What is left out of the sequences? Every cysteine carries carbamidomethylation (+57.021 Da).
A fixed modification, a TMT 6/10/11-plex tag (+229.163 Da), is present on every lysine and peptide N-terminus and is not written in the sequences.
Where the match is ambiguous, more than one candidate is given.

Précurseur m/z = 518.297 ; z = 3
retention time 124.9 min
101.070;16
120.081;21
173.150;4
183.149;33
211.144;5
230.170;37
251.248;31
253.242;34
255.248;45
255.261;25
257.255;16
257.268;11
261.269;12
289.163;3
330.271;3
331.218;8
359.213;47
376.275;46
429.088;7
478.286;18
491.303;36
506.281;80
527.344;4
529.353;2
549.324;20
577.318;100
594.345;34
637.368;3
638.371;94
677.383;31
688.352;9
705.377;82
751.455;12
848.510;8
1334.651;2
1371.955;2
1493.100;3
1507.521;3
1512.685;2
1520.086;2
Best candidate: EFAQPIFDK, 99%
Matched intensity: 74%
Peaks accounted for:
- 577.318: b3
- 638.371: y3
- 705.377: b4
- 506.281: b2
- 359.213: b1
- 376.275: y1
- 230.170: whole tag
- 491.303: y2
- 183.149: internal PI-CO
- 677.383: a4
- 120.081: imm(F)
- 549.324: a3
- 478.286: a2
- 101.070: imm(Q)
- 751.455: y4
- 688.352: b4-NH3
- 331.218: a1
- 848.510: y5
- 211.144: internal PI

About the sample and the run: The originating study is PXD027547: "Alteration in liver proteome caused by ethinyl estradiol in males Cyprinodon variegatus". Sample species: Cyprinodon variegatus. Experimental condition: run type: fraction series; material: liver; sex: male; TMT mix: 5 ethinyl estradiol 100 ng/L pools and 5 solvent control (DMSO) pools; time: 7 days exposure. Digestion: trypsin. Measurements were performed with LTQ Orbitrap Elite as the instrument.